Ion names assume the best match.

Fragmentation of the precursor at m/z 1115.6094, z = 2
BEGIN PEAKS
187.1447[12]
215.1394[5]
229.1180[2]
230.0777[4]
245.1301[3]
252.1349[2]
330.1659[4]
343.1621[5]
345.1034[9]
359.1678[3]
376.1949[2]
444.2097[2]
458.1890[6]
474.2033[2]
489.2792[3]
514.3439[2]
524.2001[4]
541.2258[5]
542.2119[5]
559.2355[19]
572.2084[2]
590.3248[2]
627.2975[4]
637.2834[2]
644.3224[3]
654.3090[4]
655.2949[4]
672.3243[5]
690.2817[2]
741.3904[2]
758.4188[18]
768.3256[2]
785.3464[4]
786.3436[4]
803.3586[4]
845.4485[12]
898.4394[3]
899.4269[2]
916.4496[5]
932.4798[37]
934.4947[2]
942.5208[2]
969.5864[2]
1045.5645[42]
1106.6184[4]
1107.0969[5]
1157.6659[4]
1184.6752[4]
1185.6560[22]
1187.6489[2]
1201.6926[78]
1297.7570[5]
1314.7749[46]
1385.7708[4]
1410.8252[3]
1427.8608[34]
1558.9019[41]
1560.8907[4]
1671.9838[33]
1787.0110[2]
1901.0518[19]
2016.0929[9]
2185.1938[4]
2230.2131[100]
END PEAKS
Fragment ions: 590.3248 y5; 1314.7749 y12; 1427.8608 y13 +L; 2016.0929 y18; 215.1394 b2 +LT; 803.3586 b7; 916.4496 b8 +L; 1297.7570 y12-NH3; 1410.8252 y13-NH3; 785.3464 b7-H2O; 786.3436 b7-NH3; 898.4394 b8-H2O; 899.4269 b8-NH3; 187.1447 a2; 1106.6184 precursor-H2O++; 1107.0969 precursor-NH3++; 2230.2131 precursor; 444.2097 internal-SDLQ
What it could be:
1. LTGMERDLVAIEAKLSDLQK (confidence 0.60)

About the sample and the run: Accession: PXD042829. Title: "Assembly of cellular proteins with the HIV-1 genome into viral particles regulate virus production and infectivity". Sample origin: Homo sapiens. Recorded for this sample: strain: SupT1; material: whole-cell lysate; dataset: whole-cell proteome. Peptides were produced with trypsin as the protease. Mass spectrometer: Q Exactive. These are deconvoluted peaks, so an ion of higher charge, the precursor included, can appear at its 1+ m/z.